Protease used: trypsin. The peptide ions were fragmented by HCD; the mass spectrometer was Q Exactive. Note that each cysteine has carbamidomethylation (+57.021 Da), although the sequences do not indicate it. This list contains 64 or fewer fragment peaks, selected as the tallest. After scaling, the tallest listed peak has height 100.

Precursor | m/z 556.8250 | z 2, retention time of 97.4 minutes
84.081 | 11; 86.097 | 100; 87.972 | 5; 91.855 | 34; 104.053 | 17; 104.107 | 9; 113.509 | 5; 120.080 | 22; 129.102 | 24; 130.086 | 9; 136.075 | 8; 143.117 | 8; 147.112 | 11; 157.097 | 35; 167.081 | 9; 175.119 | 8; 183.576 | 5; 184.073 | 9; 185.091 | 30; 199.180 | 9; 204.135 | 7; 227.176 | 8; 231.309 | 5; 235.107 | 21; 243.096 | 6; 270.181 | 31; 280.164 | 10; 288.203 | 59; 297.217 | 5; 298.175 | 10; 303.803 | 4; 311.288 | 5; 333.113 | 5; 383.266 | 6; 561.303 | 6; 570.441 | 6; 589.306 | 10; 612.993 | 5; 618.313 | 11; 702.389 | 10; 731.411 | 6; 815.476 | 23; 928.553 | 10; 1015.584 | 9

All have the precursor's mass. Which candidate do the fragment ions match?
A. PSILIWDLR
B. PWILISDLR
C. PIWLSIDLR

PSILIWDLR, candidate A. Totals of matched b and y ions: 9 for A, 3 for B and 3 for C.

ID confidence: 99%
Matched peaks: 175.119 = y1, 288.203 = y2, 589.306 = y4, 702.389 = y5, 815.476 = y6, 928.553 = y7, 1015.584 = y8, 185.091 = b2, 298.175 = b3, 167.081 = b2-H2O, 280.164 = b3-H2O, 157.097 = a2, 270.181 = a3, 199.180 = internal IL-CO, 227.176 = internal IL, 86.097 = Imm-L/I